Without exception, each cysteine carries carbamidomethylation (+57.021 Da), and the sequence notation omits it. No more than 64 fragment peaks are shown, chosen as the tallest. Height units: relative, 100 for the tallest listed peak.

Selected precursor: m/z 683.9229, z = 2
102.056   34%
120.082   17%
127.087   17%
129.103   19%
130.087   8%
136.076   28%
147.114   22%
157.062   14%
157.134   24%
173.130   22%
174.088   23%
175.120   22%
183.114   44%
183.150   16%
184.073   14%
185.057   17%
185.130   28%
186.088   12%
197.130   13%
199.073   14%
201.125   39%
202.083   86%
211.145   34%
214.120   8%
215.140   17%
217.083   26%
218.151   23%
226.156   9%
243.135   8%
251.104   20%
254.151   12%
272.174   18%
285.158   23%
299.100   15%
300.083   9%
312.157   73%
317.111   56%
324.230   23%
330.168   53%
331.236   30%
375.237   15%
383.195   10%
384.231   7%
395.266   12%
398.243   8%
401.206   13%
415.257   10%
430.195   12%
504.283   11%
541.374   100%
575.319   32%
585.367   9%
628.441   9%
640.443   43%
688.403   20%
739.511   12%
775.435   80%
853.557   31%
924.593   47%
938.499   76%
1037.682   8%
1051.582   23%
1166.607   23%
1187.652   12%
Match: LSEIANVVPIIAK
Confidence: firm
Other contenders: nothing close
Modifications: none
Molecular formula: C63H111N15O18
Intensity explained: 43%
Taxon: Candida albicans
Assignments:
y5: 541.37
b3-H2O: 312.16
b3: 330.17
y9: 924.59
b2-H2O: 183.11
y6: 640.44
b2: 201.13
Imm-E: 102.06
y8: 853.56
y3: 331.24
internal-ANV: 285.16
y2: 218.15
internal-PII: 324.23
y1: 147.11
a2: 173.13
y1-H2O: 129.10
internal-SEIA: 401.21
y7: 739.51
internal-PIIA: 395.27
y1-NH3: 130.09
y10: 1037.68
internal-IANV: 398.24
Probably mixed in: NSDLYSLAESIR, charge 2, m/z 684.35; its peaks: y1 175.12, b2 202.08, b3 317.11, y3 375.24, b4 430.20, y4 504.28, y5 575.32, y6 688.40, y7 775.44, y8 938.50, y9 1051.58, y10 1166.61

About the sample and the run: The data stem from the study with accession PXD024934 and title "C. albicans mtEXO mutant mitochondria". Source species: Candida albicans. Sample details: material: isolated mitochondria; extract: FASP trypsin digest. Protease used: trypsin. Precursors were fragmented using HCD; instrument: LTQ Orbitrap Elite.